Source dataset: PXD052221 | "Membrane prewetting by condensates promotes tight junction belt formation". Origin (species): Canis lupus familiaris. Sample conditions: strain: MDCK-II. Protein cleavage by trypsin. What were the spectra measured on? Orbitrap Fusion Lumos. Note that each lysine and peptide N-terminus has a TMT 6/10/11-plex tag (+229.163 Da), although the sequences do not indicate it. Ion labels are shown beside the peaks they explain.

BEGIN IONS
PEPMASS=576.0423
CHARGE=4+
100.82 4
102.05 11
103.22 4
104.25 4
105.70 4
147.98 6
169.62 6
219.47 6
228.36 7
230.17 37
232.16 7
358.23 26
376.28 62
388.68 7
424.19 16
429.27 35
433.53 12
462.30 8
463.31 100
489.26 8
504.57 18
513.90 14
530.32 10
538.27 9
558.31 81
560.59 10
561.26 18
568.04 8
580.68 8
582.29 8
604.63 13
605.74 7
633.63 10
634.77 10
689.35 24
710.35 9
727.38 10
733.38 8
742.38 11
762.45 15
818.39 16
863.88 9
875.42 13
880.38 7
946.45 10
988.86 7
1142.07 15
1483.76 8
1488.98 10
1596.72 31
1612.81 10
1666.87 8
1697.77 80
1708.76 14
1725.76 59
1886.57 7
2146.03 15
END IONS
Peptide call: no confident match
Precursor neutral mass: 2300.140 Da